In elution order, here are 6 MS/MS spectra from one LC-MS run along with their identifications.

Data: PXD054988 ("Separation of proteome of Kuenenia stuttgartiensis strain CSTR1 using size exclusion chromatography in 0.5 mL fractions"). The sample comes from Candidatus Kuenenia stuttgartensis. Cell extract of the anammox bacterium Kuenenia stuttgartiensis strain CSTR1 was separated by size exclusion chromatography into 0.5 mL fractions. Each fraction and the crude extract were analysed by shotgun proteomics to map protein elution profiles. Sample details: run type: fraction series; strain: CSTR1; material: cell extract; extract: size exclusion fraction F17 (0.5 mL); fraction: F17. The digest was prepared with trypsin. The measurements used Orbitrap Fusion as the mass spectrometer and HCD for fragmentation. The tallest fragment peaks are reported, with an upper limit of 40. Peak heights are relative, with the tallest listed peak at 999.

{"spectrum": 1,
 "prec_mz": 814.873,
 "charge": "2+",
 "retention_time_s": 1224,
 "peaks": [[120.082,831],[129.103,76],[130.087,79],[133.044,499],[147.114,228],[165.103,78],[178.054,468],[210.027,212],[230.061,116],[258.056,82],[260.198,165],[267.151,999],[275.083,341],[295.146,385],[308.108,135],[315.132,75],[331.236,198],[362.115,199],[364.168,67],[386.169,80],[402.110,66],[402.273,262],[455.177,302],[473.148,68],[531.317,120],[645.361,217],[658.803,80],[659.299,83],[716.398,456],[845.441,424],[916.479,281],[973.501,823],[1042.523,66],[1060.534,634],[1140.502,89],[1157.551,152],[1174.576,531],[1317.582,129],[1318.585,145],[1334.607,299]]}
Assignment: FFC(cam)NSGAEANEAAIK
Confidence: 0.99
Fragment matches:
  147.114 y1+ +K
  260.198 y2+ +I
  331.236 y3+ +A
  402.273 y4+ +A
  531.317 y5+ +E
  645.361 y6+ +N
  716.398 y7+ +A
  845.441 y8+ +E
  916.479 y9+ +A
  973.501 y10+ +G
  1060.534 y11+ +S
  1174.576 y12+ +N
  1334.607 y13+ +C(cam)
  295.146 b2+ +FF
  455.177 b3+ +C(cam)
  129.103 y1-H2O+
  130.087 y1-NH3+
  1042.523 y11-H2O+
  1157.551 y12-NH3+
  1317.582 y13-NH3+
  658.803 y13-H2O++
  659.299 y13-NH3++
  267.151 a2+
  275.083 internal-C(cam)N
  308.108 internal-FC(cam)
  315.132 internal-EAN
  362.115 internal-C(cam)NS
  386.169 internal-AEAN
  120.082 imm. F
  133.044 imm. C(cam)
  1318.585 y13-NH3+ 13C

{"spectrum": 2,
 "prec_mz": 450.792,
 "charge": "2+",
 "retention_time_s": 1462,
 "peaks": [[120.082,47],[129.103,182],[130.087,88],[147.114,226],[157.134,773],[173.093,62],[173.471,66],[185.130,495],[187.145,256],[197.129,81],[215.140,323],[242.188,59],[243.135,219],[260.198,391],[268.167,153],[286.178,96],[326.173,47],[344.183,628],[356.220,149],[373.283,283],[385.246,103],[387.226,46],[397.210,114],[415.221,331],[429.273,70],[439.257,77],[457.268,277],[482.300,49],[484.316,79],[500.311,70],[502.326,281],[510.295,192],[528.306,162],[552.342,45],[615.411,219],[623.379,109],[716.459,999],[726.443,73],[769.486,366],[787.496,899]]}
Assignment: IATLEILK
Confidence: 0.99
Fragment matches:
  147.114 y1+ +K
  260.198 y2+ +L
  373.283 y3+ +I
  502.326 y4+ +E
  615.411 y5+ +L
  716.459 y6+ +T
  787.496 y7+ +A
  185.130 b2+ +IA
  286.178 b3+ +T
  528.306 b5+ +LE
  129.103 y1-H2O+
  130.087 y1-NH3+
  242.188 y2-H2O+
  484.316 y4-H2O+
  769.486 y7-H2O+
  385.246 y7-H2O++
  268.167 b3-H2O+
  510.295 b5-H2O+
  623.379 b6-H2O+
  157.134 a2+
  500.311 a5+
  173.093 internal-AT
  187.145 internal-TL-CO
  197.129 internal-TL-H2O
  215.140 internal-TL
  243.135 internal-LE
  326.173 internal-TLE-H2O
  344.183 internal-TLE
  356.220 internal-LEI
  415.221 internal-ATLE
  457.268 internal-TLEI

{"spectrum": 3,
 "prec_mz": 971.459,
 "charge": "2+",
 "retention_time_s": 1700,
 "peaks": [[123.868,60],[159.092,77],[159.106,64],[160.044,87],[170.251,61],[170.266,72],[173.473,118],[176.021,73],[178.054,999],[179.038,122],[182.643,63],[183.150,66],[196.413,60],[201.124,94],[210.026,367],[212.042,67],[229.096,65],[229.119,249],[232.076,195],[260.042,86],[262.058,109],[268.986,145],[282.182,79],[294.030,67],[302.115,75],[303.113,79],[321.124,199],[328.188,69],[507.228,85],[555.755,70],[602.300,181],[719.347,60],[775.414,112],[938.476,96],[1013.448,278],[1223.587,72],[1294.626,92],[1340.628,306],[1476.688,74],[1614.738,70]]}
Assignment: DLVPGSHASTFGGNPLAC(cam)AA
Confidence: 0.90
Fragment matches:
  321.124 y3+ +C(cam)AA
  602.300 y6+ +PLA
  1614.738 y17+
  229.119 b2+ +DL
  328.188 b3+ +V
  1340.628 b14+
  719.347 b15++ +P
  303.113 y3-H2O+
  201.124 a2+
  229.096 internal-GGN
  282.182 internal-PLA

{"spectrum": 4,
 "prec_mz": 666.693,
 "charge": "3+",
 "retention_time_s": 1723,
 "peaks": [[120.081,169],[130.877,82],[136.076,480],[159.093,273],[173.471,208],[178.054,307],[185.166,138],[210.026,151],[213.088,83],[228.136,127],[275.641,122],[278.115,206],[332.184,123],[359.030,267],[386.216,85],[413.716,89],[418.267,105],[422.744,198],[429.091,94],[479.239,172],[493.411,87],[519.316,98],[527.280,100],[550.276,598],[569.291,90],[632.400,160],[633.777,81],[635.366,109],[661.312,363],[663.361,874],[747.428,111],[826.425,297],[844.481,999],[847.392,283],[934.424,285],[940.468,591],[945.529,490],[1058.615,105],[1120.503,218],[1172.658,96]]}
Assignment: HGGVQALYNITPDLTTLGK
Confidence: 0.99
Fragment matches:
  418.267 y4+
  519.316 y5+ +T
  632.400 y6+ +L
  747.428 y7+ +D
  844.481 y8+ +P
  422.744 y8++
  945.529 y9+ +T
  1058.615 y10+ +I
  1172.658 y11+ +N
  479.239 b5+
  550.276 b6+ +A
  275.641 b6++
  663.361 b7+ +L
  332.184 b7++
  826.425 b8+ +Y
  413.716 b8++
  940.468 b9+ +N
  527.280 b10++ +I
  569.291 b11-NH3++
  635.366 a7+
  213.088 internal-PD
  228.136 internal-VQ
  278.115 internal-YN
  136.076 imm. Y

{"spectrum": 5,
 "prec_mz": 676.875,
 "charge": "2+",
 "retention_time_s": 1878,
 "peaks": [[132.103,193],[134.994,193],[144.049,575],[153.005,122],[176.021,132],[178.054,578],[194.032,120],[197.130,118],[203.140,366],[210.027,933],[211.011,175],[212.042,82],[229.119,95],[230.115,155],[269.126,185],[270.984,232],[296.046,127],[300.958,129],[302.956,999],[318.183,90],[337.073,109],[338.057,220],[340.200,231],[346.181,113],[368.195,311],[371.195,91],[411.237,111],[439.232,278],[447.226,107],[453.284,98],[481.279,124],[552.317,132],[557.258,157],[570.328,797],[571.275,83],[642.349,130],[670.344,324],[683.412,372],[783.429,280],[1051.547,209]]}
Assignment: AAVEEGILPGGGVAL
Confidence: 0.99
Fragment matches:
  132.103 y1+ +L
  203.140 y2+ +A
  570.328 y7+
  683.412 y8+ +L
  371.195 b4+
  557.258 b6+ +EG
  670.344 b7+ +I
  783.429 b8+ +L
  1051.547 b12+
  642.349 a7+
  269.126 internal-PGGG
  368.195 internal-PGGGV
  439.232 internal-PGGGVA

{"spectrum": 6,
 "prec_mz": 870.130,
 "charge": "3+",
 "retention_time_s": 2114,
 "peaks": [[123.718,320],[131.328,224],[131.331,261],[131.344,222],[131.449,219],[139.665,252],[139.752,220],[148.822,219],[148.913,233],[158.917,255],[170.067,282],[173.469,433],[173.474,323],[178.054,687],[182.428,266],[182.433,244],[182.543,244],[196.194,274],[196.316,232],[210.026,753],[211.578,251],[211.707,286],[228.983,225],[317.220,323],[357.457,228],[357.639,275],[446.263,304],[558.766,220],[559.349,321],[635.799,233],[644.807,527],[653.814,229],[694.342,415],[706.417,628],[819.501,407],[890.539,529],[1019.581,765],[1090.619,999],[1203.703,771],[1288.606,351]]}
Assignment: KTSDVAGDGTTTATVLAEAIFLEGLK
Confidence: 0.90
Fragment matches:
  317.220 y3+ +GLK
  446.263 y4+ +E
  559.349 y5+ +L
  706.417 y6+ +F
  819.501 y7+ +I
  890.539 y8+ +A
  1019.581 y9+ +E
  1090.619 y10+ +A
  1203.703 y11+ +L
  653.814 b14++
  558.766 b12-H2O++
  1288.606 b14-H2O+
  644.807 b14-H2O++
  694.342 b15-H2O++